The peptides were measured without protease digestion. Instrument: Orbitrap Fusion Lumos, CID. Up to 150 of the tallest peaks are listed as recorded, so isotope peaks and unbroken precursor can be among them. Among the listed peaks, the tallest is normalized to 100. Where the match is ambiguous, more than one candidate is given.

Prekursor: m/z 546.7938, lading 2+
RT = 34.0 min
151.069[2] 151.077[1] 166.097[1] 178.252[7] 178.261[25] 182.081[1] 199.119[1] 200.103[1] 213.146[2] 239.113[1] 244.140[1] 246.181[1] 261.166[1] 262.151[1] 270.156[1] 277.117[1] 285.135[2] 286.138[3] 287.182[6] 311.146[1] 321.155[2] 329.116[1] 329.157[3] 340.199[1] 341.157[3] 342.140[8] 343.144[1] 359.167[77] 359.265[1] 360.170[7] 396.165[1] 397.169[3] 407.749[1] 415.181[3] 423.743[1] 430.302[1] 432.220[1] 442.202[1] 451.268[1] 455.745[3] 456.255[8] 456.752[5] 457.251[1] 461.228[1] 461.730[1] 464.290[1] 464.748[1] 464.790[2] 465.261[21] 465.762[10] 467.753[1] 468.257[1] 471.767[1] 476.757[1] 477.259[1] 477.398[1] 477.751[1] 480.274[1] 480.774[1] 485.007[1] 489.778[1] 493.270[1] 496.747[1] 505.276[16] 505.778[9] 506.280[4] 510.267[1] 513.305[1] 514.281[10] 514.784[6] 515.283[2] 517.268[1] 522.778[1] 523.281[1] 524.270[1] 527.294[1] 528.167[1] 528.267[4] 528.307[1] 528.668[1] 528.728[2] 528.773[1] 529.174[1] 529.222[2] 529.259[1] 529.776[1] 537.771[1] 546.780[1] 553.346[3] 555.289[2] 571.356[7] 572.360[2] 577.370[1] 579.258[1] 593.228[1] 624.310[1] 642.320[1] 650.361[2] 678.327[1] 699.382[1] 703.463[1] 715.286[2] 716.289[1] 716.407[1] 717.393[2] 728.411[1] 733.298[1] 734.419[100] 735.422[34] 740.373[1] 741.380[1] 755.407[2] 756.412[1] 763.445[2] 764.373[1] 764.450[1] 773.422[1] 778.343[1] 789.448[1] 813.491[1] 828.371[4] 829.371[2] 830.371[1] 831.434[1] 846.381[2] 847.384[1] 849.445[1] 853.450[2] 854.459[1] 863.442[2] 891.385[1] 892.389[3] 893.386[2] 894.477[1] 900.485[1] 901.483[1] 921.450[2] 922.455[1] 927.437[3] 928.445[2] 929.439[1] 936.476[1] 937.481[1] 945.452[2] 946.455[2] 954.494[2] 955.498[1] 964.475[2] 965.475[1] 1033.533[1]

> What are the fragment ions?
182.081 y1; 451.268 y3; 734.419 y6; 849.445 y7; 936.476 y8; 244.140 b2; 359.167 b3; 555.289 b5; 642.320 b6; 755.407 b7; 456.255 b8^2; 321.155 y2-NH3; 716.407 y6-H2O; 717.393 y6-NH3; 831.434 y7-H2O; 341.157 b3-H2O; 342.140 b3-NH3; 624.310 b6-H2O; 894.477 b8-NH3; 527.294 a5; 553.346 internal PVSLR; 343.144 b3-NH3 isotope; 360.170 b3 isotope; 456.752 b8^2 isotope; 457.251 b8^2 2nd isotope; 735.422 y6 isotope; 756.412 b7 isotope; 937.481 y8 isotope

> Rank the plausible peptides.
RSDPVSLRY
How sure: 99%
Probable second peptide in the scan: HTM[Oxidation]EFALVK, 2+, precursor 546.28. Ions: 239.113 b2; 246.181 y2; 359.265 y3; 430.302 y4; 577.370 y5; 733.298 b6; 846.381 b7; 853.450 y7; 945.452 b8; 954.494 y8